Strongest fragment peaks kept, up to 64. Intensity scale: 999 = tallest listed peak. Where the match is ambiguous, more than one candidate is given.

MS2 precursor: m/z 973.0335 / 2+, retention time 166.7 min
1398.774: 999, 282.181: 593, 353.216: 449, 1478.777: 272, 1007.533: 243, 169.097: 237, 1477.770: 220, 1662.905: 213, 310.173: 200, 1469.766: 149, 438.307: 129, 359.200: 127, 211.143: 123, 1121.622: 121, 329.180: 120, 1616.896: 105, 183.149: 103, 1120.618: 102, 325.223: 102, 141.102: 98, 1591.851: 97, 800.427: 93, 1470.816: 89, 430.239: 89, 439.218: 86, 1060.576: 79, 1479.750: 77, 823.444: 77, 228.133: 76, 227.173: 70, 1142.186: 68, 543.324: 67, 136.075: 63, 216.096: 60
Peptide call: INTFAPLQFIQELAPSR (confident)
Precursor mass error: +2.9 ppm; Explained intensity: 41%; Species: Saccharomyces cerevisiae
Marked peaks:
1398.774: 999 y12+, 282.181: 593 internal-APL, 353.216: 449 ?, 1478.777: 272 ?, 1007.533: 243 ?, 169.097: 237 ?, 1477.770: 220 ?, 1662.905: 213 ?, 310.173: 200 ?, 1469.766: 149 ?, 438.307: 129 ?, 359.200: 127 y3+, 211.143: 123 ?, 1121.622: 121 ?, 329.180: 120 b3+, 1616.896: 105 y14+, 183.149: 103 ?, 1120.618: 102 ?, 325.223: 102 ?, 141.102: 98 ?, 1591.851: 97 ?, 800.427: 93 y7+, 1470.816: 89 ?, 430.239: 89 y4+, 439.218: 86 ?, 1060.576: 79 y9+, 1479.750: 77 ?, 823.444: 77 ?, 228.133: 76 b2+, 227.173: 70 ?, 1142.186: 68 ?, 543.324: 67 y5+, 136.075: 63 ?, 216.096: 60 ?

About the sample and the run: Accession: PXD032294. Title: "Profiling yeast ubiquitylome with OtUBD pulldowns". Taxon: Saccharomyces cerevisiae. Sample details: material: whole cell lysate, affinity pulldown eluate; medium: YPD; time: mid-exponential phase. Proteins were subjected to digestion with trypsin. Mass spectrometer used: Q Exactive.